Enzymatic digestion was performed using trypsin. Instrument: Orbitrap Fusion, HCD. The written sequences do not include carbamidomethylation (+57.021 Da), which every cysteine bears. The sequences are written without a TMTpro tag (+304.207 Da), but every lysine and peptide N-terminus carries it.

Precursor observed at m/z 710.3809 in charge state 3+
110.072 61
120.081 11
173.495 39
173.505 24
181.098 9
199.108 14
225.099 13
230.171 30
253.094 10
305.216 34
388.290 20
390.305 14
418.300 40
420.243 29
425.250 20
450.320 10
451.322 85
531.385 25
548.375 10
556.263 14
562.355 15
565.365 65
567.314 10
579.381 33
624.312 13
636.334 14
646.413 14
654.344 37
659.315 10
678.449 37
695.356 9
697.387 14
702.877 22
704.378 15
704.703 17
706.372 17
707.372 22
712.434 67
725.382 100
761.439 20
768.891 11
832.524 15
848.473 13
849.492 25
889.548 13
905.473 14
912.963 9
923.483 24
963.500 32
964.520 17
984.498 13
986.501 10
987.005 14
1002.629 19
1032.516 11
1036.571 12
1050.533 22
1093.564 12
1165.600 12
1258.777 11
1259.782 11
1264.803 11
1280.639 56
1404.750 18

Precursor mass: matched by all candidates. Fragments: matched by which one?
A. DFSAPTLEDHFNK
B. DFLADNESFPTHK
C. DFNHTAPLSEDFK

The answer is A, DFSAPTLEDHFNK. The matched b and y ions number 17 for A, 4 for B and 3 for C.

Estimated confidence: 90%
Ion assignments: y1+ at 451.322, y2+ at 565.365, y3+ at 712.434, y4+ at 849.492, y4++ at 425.250, y5+ at 964.520, y6+ at 1093.564, y9+ at 1404.750, y9++ at 702.877, b1+ at 420.243, b2+ at 567.314, b3+ at 654.344, b4+ at 725.382, b6+ at 923.483, b7+ at 1036.571, b8+ at 1165.600, b9+ at 1280.639, b3-H2O+ at 636.334, b4-H2O+ at 707.372, b6-H2O+ at 905.473, a4+ at 697.387, precursor-H2O+++ at 704.378, precursor-NH3+++ at 704.703, PT-H2O internal at 181.098, PT internal at 199.108, DH-CO internal at 225.099, DH internal at 253.094, PTLED internal at 556.263, imm(H) at 110.072, imm(F) at 120.081, whole tag at 305.216
Probable second peptide in the scan: ILGPGLNK (2+, m/z 710.46): b2+ at 531.385, y3+ at 678.449, y5+ at 832.524, y6+ at 889.548, y7+ at 1002.629